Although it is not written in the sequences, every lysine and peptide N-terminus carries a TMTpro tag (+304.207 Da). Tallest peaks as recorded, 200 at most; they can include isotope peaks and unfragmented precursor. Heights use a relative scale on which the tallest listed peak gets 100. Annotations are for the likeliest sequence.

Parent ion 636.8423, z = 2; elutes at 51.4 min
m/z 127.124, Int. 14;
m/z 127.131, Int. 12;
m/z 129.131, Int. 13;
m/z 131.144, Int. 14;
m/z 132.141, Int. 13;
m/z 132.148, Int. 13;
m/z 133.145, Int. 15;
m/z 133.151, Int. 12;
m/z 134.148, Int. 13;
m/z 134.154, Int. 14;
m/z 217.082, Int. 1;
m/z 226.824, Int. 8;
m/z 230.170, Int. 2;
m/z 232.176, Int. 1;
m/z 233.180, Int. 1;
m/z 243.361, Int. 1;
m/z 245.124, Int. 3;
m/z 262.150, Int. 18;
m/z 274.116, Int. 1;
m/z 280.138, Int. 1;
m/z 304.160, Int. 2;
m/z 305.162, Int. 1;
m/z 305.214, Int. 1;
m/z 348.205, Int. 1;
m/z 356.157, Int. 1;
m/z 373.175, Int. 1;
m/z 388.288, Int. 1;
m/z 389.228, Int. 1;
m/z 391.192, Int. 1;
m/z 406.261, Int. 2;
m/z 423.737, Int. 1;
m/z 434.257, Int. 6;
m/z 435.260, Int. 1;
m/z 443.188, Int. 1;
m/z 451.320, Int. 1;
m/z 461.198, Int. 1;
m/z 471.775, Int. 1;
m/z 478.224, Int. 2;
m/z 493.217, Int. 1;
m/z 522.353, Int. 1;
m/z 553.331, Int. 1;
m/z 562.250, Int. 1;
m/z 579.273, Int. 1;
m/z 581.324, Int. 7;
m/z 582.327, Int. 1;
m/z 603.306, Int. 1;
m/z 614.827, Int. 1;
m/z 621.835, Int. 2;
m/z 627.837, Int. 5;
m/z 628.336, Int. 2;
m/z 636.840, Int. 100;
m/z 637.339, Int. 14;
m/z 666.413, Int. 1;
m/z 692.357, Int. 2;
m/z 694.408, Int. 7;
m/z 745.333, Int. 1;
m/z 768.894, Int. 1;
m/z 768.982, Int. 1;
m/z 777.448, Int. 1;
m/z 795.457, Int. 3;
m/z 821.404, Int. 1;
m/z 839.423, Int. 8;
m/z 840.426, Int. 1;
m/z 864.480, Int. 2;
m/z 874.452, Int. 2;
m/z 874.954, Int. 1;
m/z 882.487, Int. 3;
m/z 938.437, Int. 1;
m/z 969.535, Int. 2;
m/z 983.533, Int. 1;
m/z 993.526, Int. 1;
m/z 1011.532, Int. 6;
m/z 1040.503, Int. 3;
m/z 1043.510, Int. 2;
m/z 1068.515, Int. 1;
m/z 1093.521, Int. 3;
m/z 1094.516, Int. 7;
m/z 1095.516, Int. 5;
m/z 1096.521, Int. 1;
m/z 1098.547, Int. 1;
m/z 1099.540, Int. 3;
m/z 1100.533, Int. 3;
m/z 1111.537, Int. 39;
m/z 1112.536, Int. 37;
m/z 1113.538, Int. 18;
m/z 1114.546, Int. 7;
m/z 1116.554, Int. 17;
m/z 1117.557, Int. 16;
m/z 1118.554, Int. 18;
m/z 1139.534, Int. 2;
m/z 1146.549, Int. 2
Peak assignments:
  262.150 y2+ +SR
  391.192 y3+ +E
  478.224 y4+ +S
  579.273 y5+ +T
  692.357 y6+ +L
  839.423 y7+ +F
  434.257 b1+ +E
  581.324 b2+ +F
  694.408 b3+ +L
  795.457 b4+ +T
  882.487 b5+ +S
  1011.532 b6+ +E
  245.124 y2-NH3+
  461.198 y4-NH3+
  562.250 y5-NH3+
  777.448 b4-H2O+
  864.480 b5-H2O+
  993.526 b6-H2O+
  406.261 a1+
  553.331 a2+
  666.413 a3+
  983.533 a6+
  627.837 precursor-H2O++
  636.840 precursor++
  305.214 intact tag
  127.124 tag reporter
  127.131 tag reporter
  129.131 tag reporter
  131.144 tag reporter
  132.141 tag reporter
  132.148 tag reporter
  133.145 tag reporter
  133.151 tag reporter
  134.148 tag reporter
  134.154 tag reporter
  435.260 b1+ 13C
  582.327 b2+ 13C
  628.336 precursor-H2O++ 13C
  637.339 precursor++ 13C
  840.426 y7+ 13C
Proposed peptides:
* EFLTSESR [99%]
Mods: only the fixed ones
Mass error: +1.4 ppm
Bond coverage: 6 of 7
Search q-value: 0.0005
Protein: HD-GYP domain-containing protein (Bd1762, Q6MM79)
Location: 334-341
Taxon: Bdellovibrio bacteriovorus
Observed mass: 1271.670 Da
Order not fixed by the main ion series: S7-R8

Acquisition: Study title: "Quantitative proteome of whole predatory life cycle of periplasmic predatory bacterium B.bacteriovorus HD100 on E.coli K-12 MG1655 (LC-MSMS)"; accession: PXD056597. Taxon: Bdellovibrio bacteriovorus HD100. Digestion protease: trypsin. Which instrument? Orbitrap Fusion Lumos.